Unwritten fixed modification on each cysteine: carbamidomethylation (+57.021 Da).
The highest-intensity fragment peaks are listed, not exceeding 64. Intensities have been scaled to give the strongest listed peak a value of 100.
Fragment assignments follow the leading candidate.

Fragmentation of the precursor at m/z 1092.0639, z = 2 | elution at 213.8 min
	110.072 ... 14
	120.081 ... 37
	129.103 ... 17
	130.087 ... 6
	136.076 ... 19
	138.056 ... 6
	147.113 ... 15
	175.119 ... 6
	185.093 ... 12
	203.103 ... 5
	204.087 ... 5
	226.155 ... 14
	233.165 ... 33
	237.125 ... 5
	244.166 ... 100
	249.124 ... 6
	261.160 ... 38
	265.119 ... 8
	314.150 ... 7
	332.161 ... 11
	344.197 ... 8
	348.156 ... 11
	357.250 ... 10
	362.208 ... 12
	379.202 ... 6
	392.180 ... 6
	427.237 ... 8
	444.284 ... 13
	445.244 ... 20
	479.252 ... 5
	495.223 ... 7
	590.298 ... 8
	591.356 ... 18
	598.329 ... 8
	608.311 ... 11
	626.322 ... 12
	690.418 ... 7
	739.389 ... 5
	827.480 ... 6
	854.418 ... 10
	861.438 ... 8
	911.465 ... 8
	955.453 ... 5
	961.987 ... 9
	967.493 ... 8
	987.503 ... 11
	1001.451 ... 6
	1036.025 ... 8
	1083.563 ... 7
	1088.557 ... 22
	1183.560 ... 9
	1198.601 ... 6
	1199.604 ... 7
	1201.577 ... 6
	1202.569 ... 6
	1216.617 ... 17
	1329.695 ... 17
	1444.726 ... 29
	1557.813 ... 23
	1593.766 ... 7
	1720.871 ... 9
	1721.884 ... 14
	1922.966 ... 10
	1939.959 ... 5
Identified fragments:
m/z 147.113: y1 +K
m/z 244.166: y2 +P
m/z 357.250: y3 +L
m/z 444.284: y4 +S
m/z 591.356: y5 +F
m/z 690.418: y6 +V
m/z 827.480: y7 +H
m/z 987.503: y8 +C
m/z 1088.557: y9 +T
m/z 1216.617: y10 +Q
m/z 1329.695: y11 +L
m/z 1444.726: y12 +D
m/z 1557.813: y13 +L
m/z 1720.871: y14 +Y
m/z 911.465: y15^2 +T
m/z 1922.966: y16 +T
m/z 961.987: y16^2
m/z 261.160: b2 +IF
m/z 362.208: b3 +T
m/z 626.322: b5 +TY
m/z 854.418: b7 +LD
m/z 1939.959: b16
m/z 129.103: y1-H2O
m/z 130.087: y1-NH3
m/z 226.155: y2-H2O
m/z 1198.601: y10-H2O
m/z 1199.604: y10-NH3
m/z 344.197: b3-H2O
m/z 445.244: b4-H2O
m/z 608.311: b5-H2O
m/z 233.165: a2
m/z 1083.563: p-NH3^2
m/z 185.093: internal TT-H2O
m/z 203.103: internal TT
m/z 237.125: internal TY-CO
m/z 249.124: internal FT
m/z 265.119: internal TY
m/z 392.180: internal YLD
m/z 479.252: internal TTYL
m/z 110.072: immonium H
m/z 120.081: immonium F
m/z 136.076: immonium Y
m/z 1721.884: y14 isotope
Best candidate: IFTTYLDLQTCHVFSLPK 99%
Chemical formula: C102H155N23O28S | Explained intensity: 82% | Protein match: Lysophosphatidylcholine acyltransferase 2 (LPCAT2, Q7L5N7) | Protein's organism: Homo sapiens | Residues whose order the peaks leave open: I1-F2

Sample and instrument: Species sampled: Homo sapiens. Sample conditions: material: cells; extract: HLA class I bound peptides (immunoprecipitation); fraction: SCX fraction 3. Fragmentation used: HCD.